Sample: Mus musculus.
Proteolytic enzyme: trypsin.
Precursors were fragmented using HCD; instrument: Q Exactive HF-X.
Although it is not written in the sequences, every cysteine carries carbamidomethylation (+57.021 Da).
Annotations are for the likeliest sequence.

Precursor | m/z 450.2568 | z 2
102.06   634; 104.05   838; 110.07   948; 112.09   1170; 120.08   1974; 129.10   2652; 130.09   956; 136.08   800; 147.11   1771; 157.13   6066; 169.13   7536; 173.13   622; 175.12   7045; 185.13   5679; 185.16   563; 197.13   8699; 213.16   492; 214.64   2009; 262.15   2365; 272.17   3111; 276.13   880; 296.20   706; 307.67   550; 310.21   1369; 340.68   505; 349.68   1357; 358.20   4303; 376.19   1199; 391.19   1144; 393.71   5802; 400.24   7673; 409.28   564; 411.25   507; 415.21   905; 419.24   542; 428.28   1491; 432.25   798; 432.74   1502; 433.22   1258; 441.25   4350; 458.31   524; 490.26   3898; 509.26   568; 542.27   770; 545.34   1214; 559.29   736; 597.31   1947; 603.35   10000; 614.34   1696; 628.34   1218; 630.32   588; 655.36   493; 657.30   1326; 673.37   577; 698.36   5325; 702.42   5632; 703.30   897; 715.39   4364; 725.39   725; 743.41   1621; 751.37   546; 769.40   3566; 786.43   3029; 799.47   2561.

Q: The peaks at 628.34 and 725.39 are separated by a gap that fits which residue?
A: Measured gap 97.05 versus residue mass 97.05: a match to proline (P).

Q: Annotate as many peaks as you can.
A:
y1 +R	175.12
y2 +P	272.17
y5 +ETQ	630.32
y6 +L	743.41
b5	628.34
b6 +P	725.39
prec-H2O^2	441.25
immonium E	102.06
immonium R-NH3	112.09

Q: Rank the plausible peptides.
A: RLETQPR (strong)
Probable co-eluting peptide: VPVLVESR [z=2] - b2 197.13, y2 262.15, b3 296.20, y3 391.19, b4 409.28, y4 490.26, y5 603.35, y6 702.42, y7 799.47